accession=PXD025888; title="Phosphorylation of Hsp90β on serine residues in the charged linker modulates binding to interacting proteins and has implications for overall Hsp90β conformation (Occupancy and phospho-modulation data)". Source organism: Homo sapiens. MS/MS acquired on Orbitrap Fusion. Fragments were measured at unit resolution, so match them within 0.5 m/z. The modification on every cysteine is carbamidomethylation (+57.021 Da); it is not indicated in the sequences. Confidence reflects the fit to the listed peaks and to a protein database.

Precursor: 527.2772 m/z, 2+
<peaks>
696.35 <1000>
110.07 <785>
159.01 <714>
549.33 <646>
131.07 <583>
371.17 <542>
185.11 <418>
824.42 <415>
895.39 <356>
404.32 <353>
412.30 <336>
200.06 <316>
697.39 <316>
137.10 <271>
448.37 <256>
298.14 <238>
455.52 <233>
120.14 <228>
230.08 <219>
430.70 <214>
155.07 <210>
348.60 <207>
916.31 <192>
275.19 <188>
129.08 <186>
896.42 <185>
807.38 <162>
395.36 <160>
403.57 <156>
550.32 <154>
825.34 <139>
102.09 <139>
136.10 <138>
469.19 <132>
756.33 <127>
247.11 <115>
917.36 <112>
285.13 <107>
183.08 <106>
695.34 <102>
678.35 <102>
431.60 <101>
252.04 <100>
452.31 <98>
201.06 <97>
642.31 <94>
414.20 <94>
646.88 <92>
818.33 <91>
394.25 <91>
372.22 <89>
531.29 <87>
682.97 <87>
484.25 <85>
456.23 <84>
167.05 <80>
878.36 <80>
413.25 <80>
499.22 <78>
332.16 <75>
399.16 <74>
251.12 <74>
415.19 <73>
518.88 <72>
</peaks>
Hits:
* SAAQFHNLR[+10.0083], probability 0.99
Modifications: a heavy SILAC label on R9
Monoisotopic mass: 1052.5391 Da
Share of listed intensity explained: 58%
Bond coverage: 7 of 8
Protein's organism: Homo sapiens
Precursor neutral mass: 1052.540 Da
Order not shown by the fragments: S1-A2
What each peak is: 110.07 is immonium H; 120.14 is immonium F; 131.07 is a2; 159.01 is b2; 167.05 is y1-H2O; 185.11 is y1; 230.08 is b3; 275.19 is y4^2+; 298.14 is y2; 394.25 is y3-H2O; 412.30 is y3; 413.25 is y3 isotope; 448.37 is y7^2+; 549.33 is y4; 550.32 is y4 isotope; 642.31 is b6; 696.35 is y5; 697.39 is y5 isotope; 756.33 is b7; 807.38 is y6-NH3; 824.42 is y6; 825.34 is y6 isotope; 878.36 is y7-NH3; 895.39 is y7; 896.42 is y7 isotope